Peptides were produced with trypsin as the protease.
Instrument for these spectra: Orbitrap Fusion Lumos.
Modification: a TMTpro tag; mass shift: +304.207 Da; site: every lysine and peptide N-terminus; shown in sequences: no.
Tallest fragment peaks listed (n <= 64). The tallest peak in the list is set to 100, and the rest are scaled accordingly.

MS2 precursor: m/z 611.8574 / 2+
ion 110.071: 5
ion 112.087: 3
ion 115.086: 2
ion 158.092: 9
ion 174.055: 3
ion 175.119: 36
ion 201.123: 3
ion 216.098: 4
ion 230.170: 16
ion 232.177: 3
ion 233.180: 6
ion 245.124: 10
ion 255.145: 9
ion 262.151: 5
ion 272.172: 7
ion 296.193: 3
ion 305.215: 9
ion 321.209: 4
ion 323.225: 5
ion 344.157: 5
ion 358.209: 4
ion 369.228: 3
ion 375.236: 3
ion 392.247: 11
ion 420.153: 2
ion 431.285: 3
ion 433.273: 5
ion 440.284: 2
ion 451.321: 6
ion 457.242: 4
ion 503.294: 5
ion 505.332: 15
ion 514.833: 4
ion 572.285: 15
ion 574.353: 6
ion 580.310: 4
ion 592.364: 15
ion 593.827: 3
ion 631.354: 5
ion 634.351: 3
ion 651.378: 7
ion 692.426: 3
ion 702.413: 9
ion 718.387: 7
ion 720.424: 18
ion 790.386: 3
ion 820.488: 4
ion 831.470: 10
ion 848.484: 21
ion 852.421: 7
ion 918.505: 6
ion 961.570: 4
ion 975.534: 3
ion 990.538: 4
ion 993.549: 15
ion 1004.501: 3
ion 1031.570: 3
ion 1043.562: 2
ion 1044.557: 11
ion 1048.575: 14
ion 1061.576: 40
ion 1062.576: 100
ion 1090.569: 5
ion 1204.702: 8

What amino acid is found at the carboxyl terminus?
R (arginine).

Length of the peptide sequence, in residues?
It has 8 residues.

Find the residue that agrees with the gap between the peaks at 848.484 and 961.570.
Spacing 113.086 -> leucine or isoleucine (L/I), residue mass 113.084.

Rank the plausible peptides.
* SLSQQLSR (99%)

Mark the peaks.
imm. R-NH3: 112.09
y1-NH3: 158.09
y1: 175.12
y2-NH3: 245.12
y2: 262.15
tag ion: 305.22
int(SQQ): 344.16
y3-NH3: 358.21
y3: 375.24
b1: 392.25
int(LSQQ): 457.24
y4: 503.29
b2: 505.33
b3-H2O: 574.35
b3: 592.36
y5: 631.35
a4: 692.43
b4-H2O: 702.41
y6: 718.39
b4: 720.42
a5: 820.49
y7: 831.47
b5: 848.48
b6: 961.57
b7-NH3: 1031.57

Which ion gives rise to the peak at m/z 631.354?
The signal at m/z 631.354 corresponds to y5, namely the last 5 residues (QQLSR), charge 1+.